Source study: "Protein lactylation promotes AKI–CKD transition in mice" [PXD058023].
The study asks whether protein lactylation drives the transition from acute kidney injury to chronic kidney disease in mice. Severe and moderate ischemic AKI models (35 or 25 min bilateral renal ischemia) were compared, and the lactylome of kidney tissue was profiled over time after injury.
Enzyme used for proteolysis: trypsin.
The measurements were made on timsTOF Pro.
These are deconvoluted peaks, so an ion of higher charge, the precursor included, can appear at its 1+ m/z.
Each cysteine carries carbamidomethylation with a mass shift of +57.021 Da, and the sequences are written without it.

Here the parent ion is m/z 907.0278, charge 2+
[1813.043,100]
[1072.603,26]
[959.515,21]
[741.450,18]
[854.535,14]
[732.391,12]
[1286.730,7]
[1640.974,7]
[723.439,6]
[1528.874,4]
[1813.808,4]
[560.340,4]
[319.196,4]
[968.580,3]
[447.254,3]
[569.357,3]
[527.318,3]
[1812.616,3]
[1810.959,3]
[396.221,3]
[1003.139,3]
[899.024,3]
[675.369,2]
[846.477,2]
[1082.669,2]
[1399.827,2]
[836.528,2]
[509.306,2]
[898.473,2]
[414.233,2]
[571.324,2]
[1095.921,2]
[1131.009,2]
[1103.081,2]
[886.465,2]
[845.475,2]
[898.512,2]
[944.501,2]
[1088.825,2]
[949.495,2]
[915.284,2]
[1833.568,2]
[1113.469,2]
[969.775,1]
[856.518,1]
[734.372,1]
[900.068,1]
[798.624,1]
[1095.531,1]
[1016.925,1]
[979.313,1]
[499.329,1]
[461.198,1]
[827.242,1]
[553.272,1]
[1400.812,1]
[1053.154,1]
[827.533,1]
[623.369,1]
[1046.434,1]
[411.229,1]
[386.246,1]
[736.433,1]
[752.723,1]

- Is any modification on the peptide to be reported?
  Yes. Reportable: hydroxyisobutyrylation on K7.

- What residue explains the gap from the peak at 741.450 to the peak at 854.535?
  Here the gap is 113.085, a match for leucine or isoleucine (L/I) with its residue mass of 113.084.

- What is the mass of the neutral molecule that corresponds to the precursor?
  A neutral mass of 1812.041 Da follows from (m/z − 1.00728) × 2.

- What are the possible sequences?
  * TAIGALK[hydroxyisobutyryl]LNIGDLQATK (prob. 90%)

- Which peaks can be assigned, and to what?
  319.196 = y3; 396.221 = b5-18; 414.233 = b5; 447.254 = y4; 509.306 = b6-18; 527.318 = b6; 560.340 = y5; 675.369 = y6; 723.439 = b7-18; 732.391 = y7; 741.450 = b7; 836.528 = b8-18; 845.475 = y8; 854.535 = b8; 898.512 = precursor-17^2; 959.515 = y9; 968.580 = b9; 1072.603 = y10; 1286.730 = y11; 1399.827 = y12; 1640.974 = y15; 1813.043 = precursor

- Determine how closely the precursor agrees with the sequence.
  The deviation from the calculated m/z of 907.0251 is +3.0 ppm.